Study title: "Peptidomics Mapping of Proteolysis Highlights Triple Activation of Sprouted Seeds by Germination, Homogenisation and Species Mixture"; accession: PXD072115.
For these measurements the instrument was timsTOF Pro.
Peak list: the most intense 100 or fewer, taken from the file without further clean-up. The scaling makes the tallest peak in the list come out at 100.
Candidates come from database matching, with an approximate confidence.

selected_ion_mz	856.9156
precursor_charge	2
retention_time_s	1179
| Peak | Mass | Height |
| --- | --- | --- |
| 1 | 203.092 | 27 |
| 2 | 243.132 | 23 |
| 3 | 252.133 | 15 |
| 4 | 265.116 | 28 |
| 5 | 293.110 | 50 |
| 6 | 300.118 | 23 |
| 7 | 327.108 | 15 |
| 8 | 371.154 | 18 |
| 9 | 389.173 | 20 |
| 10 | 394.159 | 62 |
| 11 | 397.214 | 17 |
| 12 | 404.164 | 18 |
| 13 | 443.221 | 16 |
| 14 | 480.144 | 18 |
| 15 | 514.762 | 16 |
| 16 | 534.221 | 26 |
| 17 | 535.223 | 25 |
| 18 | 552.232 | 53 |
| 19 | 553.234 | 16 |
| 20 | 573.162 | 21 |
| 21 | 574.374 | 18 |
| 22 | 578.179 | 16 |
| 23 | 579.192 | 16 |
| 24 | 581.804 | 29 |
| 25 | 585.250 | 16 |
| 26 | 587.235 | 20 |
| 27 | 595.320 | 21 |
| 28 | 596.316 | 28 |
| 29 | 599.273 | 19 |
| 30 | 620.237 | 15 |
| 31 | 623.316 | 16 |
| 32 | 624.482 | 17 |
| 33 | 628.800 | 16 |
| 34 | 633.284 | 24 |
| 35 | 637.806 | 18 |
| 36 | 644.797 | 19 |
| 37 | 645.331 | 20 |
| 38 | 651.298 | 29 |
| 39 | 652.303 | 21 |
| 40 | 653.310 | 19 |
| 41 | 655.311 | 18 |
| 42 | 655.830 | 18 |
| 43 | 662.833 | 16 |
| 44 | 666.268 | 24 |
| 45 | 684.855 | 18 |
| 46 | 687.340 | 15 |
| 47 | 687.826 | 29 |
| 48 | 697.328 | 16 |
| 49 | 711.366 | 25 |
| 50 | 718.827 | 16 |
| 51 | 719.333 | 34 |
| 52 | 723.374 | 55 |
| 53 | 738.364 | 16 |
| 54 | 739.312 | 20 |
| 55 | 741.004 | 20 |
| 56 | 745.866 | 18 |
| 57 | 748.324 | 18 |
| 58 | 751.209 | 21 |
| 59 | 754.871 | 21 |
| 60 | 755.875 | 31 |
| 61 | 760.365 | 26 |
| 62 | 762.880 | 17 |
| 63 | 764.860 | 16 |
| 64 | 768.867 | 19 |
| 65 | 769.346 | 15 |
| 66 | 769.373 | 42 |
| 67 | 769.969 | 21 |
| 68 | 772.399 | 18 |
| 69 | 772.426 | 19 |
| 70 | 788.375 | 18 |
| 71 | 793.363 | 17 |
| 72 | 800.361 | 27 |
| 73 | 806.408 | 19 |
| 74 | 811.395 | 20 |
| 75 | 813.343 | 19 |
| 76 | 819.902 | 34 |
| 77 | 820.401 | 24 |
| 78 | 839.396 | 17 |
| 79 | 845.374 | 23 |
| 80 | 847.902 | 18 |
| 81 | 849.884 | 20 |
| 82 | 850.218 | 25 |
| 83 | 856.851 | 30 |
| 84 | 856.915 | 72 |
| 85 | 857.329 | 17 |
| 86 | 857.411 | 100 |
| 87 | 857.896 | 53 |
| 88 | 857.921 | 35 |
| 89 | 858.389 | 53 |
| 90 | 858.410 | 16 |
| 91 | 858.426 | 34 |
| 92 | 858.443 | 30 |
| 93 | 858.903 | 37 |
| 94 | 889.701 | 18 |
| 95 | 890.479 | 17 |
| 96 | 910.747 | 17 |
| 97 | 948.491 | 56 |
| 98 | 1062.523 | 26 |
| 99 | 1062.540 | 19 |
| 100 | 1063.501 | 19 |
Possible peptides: {"YETSAVNPQQRYVTG": "very high, 99%"}
Chemical formula: C74H113N21O26; Matched intensity: 32%; Bonds covered: 10 of 14; Source protein: P24 oleosin-like (LOC101492171, A0A1S2XSP2); Location: 28-42; Protein's organism: Cicer arietinum; Cleavage: one end was not made by the enzyme
Labelled peaks:
265.116: a2
293.110: b2
394.159: b3
534.221: b5-18
552.232: b5
553.234: b5+i
595.320: y5
628.800: b11-18^2
633.284: b6-18
637.806: b11^2
651.298: b6
652.303: b6+i
719.333: b12^2
723.374: y6
748.324: b7-17
760.365: b13-17^2
768.867: b13^2
845.374: b8-17
847.902: prec-18^2
856.915: prec^2
857.411: prec^2+i
948.491: y8
1062.540: y9